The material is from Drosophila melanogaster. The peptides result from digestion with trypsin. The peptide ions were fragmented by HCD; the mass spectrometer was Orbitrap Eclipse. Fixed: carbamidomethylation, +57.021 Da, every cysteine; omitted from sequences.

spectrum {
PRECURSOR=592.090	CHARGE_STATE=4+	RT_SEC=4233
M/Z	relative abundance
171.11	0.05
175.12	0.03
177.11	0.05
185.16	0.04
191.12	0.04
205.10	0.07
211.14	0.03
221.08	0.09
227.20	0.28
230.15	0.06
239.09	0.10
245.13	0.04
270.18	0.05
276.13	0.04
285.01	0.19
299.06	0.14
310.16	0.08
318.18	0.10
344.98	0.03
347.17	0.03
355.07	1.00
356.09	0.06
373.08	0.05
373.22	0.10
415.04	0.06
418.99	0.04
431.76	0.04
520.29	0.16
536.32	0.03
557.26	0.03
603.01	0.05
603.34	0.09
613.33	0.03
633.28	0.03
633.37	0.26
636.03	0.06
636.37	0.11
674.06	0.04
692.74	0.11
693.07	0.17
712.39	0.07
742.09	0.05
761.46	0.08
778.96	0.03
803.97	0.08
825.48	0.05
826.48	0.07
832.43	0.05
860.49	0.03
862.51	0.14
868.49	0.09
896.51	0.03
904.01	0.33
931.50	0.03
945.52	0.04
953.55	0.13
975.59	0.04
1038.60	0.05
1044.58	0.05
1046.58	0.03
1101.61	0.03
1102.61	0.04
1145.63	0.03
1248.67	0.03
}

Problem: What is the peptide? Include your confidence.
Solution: AAFGLVAEGFRTAVITKLFPTR, high

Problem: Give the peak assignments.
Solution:
- 175.12: y1
- 373.22: y3
- 520.29: y4
- 633.37: y5
- 761.46: y6
- 862.51: y7
- 431.76: y7++
- 975.59: y8
- 803.97: y14++
- 536.32: y14+++
- 868.49: y15++
- 904.01: y16++
- 603.01: y16+++
- 953.55: y17++
- 636.03: y17+++
- 1038.60: y19++
- 692.74: y19+++
- 347.17: b4
- 270.18: internal GLV
- 276.13: internal AFG
- 318.18: internal FGL
- 603.34: y16+++ isotope
- 636.37: y17+++ isotope
- 693.07: y19+++ isotope

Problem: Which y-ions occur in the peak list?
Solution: y1, y3, y4, y5, y6, y7, y8, y14, y15, y16, y17 and y19.